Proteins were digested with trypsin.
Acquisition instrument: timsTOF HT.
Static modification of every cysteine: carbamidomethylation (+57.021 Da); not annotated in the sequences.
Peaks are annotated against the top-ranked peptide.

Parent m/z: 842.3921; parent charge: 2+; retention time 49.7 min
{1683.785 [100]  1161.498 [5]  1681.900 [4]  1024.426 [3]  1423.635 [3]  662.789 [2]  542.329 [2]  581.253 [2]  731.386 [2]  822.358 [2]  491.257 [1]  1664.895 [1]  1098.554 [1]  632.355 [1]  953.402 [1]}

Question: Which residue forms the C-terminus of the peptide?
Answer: The residue is arginine (R).

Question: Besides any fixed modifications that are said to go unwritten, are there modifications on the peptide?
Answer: No, there is none to report.

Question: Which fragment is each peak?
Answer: {"491.257": "y4", "822.358": "y7 +SED", "953.402": "y8 +M", "1024.426": "y9 +A", "1161.498": "y10 +H", "581.253": "y10 2+", "662.789": "y11 2+ +Y", "1423.635": "y12 +V", "731.386": "b6", "1683.785": "p"}

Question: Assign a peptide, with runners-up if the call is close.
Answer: LFVYHAMSEDQTSR
Match confidence: 0.99

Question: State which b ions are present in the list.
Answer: b6.